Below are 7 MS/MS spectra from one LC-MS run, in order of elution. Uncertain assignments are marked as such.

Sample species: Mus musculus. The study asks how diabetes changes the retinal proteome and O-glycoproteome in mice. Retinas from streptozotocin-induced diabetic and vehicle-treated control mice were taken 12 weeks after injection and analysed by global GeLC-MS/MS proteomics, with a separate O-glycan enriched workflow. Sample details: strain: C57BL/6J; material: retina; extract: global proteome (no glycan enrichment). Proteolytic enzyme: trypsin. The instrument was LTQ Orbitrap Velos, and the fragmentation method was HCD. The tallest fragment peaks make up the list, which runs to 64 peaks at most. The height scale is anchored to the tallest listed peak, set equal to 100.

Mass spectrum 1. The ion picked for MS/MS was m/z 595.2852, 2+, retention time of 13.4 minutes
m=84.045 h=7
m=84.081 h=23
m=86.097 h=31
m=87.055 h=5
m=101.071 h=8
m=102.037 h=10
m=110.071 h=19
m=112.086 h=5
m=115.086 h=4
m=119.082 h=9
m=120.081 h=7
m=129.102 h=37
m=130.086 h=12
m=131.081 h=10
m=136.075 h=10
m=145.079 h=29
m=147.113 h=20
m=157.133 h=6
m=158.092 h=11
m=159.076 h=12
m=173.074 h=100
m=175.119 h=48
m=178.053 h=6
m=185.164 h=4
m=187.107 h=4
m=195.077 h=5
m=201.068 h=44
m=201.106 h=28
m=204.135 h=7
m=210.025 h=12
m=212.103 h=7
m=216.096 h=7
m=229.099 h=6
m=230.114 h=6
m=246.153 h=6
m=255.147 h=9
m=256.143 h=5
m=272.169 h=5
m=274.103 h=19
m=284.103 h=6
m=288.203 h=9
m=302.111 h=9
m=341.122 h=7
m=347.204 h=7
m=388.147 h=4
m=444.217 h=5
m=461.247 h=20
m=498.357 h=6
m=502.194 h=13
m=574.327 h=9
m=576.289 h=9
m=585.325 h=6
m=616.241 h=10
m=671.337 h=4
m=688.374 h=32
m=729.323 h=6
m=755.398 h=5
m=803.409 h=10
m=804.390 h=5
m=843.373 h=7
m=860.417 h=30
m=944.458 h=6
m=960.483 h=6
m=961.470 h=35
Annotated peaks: nothing assigned
Assignment: unassigned

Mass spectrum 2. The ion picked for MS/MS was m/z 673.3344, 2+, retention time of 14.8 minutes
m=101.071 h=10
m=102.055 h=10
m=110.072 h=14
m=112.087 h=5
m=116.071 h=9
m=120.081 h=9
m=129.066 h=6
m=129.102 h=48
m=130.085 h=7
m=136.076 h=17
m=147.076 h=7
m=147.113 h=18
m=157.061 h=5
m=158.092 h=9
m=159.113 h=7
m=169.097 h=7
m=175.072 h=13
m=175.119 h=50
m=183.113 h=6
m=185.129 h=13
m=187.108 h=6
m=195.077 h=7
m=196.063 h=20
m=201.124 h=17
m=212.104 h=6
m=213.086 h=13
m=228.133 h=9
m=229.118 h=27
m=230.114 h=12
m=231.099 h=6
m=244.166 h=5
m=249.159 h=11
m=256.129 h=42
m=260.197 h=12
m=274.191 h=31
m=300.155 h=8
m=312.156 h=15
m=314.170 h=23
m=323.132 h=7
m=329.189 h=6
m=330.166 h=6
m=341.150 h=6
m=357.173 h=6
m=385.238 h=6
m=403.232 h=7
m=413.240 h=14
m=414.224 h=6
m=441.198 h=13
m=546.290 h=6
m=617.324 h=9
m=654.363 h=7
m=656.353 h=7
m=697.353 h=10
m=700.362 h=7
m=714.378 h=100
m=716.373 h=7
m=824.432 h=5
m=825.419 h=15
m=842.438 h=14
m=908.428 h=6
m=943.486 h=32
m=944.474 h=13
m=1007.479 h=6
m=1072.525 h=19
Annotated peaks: 175.119 = y1 | 274.191 = y2 | 403.232 = y3 | 546.290 = y4 | 617.324 = y5 | 714.378 = y6 | 842.438 = y7 | 943.486 = y8 | 1072.525 = y9 | 175.072 = b2 | 158.092 = y1-NH3 | 697.353 = y6-NH3 | 824.432 = y7-H2O | 825.419 = y7-NH3 | 157.061 = b2-H2O | 256.129 = b3-H2O | 147.076 = a2 | 159.113 = int SV-CO | 169.097 = int PA | 187.108 = int SV | 201.124 = int VE-CO | 212.104 = int TQ-H2O | 213.086 = int ET-H2O | 229.118 = int VE | 230.114 = int TQ | 231.099 = int ET | 312.156 = int PAE(+14.02) | 330.166 = int VET | 441.198 = int PAE(+14.02)E | 101.071 = imm Q | 102.055 = imm E | 112.087 = imm R-NH3
Assignment: SSVETQPAE(+14.02)EVR (confidence 80%); alternatively SSVETQPAEE(+14.02)VR (confidence 5%)
Too few site-determining ions to place the modification firmly.

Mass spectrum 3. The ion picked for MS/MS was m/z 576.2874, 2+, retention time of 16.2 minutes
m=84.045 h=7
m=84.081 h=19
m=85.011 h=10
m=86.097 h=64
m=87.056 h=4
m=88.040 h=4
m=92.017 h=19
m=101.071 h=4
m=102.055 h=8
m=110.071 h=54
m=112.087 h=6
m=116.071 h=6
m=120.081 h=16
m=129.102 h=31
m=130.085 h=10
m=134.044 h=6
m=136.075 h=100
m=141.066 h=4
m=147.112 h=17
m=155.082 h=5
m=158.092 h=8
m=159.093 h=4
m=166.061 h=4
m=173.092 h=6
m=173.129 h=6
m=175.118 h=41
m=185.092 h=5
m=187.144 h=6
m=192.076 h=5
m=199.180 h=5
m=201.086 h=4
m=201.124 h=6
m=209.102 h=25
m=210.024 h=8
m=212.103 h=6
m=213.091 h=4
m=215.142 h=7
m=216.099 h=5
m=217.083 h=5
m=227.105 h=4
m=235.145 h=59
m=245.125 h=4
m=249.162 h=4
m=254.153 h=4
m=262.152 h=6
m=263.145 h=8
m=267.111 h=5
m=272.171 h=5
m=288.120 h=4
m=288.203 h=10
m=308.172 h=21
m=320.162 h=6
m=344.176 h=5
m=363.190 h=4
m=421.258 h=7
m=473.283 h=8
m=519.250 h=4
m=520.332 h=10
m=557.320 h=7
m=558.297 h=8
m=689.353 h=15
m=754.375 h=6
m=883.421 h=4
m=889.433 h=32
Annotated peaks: 175.118 = y1 | 288.203 = y2 | 473.283 = y4 | 689.353 = y6 | 889.433 = y8 | 320.162 = b3 | 158.092 = y1-NH3 | 245.125 = b2-H2O | 235.145 = a2 | 173.092 = int GE(+14.02)-CO | 201.086 = int GE(+14.02) | 217.083 = int SE | 288.120 = int GE(+14.02)S | 84.045 = imm E-H2O | 86.097 = imm L/I | 87.056 = imm N | 102.055 = imm E | 112.087 = imm R-NH3 | 136.075 = imm Y
Assignment: YVGE(+14.02)SEANIR (confidence 90%)

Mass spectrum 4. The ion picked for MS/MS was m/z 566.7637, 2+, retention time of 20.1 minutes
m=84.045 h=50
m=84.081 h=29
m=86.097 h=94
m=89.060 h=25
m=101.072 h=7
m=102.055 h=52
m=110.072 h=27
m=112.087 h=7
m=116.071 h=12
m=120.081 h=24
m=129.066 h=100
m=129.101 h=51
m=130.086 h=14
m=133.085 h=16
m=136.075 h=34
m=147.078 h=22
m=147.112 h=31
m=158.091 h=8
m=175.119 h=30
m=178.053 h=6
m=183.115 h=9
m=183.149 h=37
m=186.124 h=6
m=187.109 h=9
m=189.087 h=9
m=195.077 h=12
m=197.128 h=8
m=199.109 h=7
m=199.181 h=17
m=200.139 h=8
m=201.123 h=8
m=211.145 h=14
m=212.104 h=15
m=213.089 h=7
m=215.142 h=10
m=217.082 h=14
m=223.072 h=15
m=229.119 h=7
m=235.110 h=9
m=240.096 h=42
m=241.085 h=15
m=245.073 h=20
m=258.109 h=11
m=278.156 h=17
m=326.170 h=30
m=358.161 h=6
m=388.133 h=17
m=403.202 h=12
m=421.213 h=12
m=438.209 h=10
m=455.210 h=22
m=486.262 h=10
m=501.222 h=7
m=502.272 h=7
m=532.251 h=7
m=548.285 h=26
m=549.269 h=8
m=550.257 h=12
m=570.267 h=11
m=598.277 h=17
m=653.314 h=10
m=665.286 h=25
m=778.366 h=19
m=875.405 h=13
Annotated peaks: 147.112 = y1 | 278.156 = y2 | 421.213 = y3 | 550.257 = y4 | 665.286 = y5 | 778.366 = y6 | 875.405 = y7 | 438.209 = y7++ | 258.109 = b2 | 129.101 = y1-H2O | 130.086 = y1-NH3 | 403.202 = y3-H2O | 532.251 = y4-H2O | 240.096 = b2-H2O | 241.085 = b2-NH3 | 102.055 = a1 | 326.170 = int PLD | 358.161 = int LDE | 388.133 = int DEE(+14.02) | 455.210 = int PLDE | 501.222 = int LDEE(+14.02) | 84.045 = imm E-H2O | 84.081 = imm K-NH3 | 86.097 = imm L/I | 101.072 = imm Q
Assignment: EQPLDEE(+14.02)MK (confidence 90%)

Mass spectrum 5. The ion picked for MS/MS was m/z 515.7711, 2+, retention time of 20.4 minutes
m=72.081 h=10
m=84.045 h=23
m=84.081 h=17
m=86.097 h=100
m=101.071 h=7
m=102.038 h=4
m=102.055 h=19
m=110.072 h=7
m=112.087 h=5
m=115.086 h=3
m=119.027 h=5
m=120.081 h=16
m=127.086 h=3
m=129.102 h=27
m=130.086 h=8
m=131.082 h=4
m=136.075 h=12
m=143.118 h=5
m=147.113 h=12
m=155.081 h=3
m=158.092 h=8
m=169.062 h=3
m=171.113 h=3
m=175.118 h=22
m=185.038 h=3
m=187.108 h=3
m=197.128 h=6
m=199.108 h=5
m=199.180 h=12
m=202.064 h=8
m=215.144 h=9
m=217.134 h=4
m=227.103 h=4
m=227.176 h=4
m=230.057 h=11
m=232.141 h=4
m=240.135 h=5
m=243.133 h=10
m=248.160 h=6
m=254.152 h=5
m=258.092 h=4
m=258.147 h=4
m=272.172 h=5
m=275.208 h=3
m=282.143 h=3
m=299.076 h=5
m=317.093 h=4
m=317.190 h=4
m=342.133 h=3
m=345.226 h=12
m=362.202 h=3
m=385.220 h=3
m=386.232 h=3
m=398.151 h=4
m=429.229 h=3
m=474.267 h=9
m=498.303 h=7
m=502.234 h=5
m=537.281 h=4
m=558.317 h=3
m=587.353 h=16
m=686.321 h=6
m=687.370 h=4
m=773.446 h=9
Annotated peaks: 175.118 = y1 | 232.141 = y2 | 345.226 = y3 | 474.267 = y4 | 587.353 = y5 | 686.321 = b6 | 158.092 = y1-NH3 | 258.092 = b2-H2O | 72.081 = imm V | 84.045 = imm E-H2O | 86.097 = imm L/I | 101.071 = imm Q | 102.055 = imm E | 112.087 = imm R-NH3
Assignment: M(+15.99)QS(-18.01)VIELGR (confidence 35%)

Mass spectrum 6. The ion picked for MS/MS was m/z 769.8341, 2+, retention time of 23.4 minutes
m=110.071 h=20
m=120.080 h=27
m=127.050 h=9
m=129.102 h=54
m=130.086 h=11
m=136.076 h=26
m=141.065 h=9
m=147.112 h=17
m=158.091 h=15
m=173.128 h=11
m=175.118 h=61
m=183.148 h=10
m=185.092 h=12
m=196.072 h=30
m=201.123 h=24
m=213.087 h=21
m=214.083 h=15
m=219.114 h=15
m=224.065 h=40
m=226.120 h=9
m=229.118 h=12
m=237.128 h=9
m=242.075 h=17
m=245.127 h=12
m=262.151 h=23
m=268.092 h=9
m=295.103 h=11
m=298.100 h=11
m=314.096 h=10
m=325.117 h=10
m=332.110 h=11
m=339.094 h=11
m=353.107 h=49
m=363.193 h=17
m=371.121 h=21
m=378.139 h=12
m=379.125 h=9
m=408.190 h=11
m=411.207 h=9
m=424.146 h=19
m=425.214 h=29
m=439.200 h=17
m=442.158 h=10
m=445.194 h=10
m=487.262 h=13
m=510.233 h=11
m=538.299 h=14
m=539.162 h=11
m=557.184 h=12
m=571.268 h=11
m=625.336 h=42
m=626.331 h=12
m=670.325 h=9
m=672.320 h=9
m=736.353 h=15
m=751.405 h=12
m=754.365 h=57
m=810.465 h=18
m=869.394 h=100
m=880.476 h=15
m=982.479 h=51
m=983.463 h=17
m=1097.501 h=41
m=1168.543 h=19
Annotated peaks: 175.118 = y1 | 262.151 = y2 | 425.214 = y3 | 538.299 = y4 | 625.336 = y5 | 754.365 = y6 | 869.394 = y7 | 982.479 = y8 | 1097.501 = y9 | 1168.543 = y10 | 242.075 = b3 | 371.121 = b4 | 442.158 = b5 | 557.184 = b6 | 158.091 = y1-NH3 | 245.127 = y2-NH3 | 408.190 = y3-NH3 | 736.353 = y6-H2O | 224.065 = b3-H2O | 353.107 = b4-H2O | 424.146 = b5-H2O | 127.050 = a2 | 214.083 = a3 | 173.128 = int SL-CO | 201.123 = int SL | 229.118 = int DI | 314.096 = int DES-H2O | 332.110 = int DES | 445.194 = int IDES | 136.076 = imm Y
Assignment: N(-17.03)GSEADIDESLYSR (confidence 70%)

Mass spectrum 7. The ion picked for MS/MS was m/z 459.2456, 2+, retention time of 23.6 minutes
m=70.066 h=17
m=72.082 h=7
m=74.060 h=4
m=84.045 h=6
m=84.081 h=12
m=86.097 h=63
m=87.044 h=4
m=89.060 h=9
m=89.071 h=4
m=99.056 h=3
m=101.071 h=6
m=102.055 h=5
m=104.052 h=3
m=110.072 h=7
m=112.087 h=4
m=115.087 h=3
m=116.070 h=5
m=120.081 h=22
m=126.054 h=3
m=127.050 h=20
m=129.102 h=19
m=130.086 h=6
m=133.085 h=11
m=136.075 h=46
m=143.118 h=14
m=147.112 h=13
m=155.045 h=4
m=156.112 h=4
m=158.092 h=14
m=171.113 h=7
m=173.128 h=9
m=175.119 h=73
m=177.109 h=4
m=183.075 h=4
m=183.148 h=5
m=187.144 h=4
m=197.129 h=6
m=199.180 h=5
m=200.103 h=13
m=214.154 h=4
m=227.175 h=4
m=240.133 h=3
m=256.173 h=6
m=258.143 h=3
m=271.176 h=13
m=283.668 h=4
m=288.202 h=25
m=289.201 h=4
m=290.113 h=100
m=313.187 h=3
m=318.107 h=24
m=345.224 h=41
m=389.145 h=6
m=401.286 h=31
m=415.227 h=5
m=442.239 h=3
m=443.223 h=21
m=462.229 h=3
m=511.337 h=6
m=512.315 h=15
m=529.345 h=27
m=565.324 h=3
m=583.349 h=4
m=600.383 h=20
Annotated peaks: 175.119 = y1 | 288.202 = y2 | 401.286 = y3 | 529.345 = y4 | 600.383 = y5 | 155.045 = b2 | 318.107 = b3 | 389.145 = b4 | 158.092 = y1-NH3 | 271.176 = y2-NH3 | 511.337 = y4-H2O | 512.315 = y4-NH3 | 583.349 = y5-NH3 | 127.050 = a2 | 290.113 = a3 | 199.180 = int IL-CO | 200.103 = int AQ | 227.175 = int IL | 313.187 = int AQI | 84.045 = imm Q-NH3 | 86.097 = imm L/I | 101.071 = imm Q | 112.087 = imm R-NH3 | 136.075 = imm Y
Assignment: D(-18.01)GYAQILR (confidence 85%)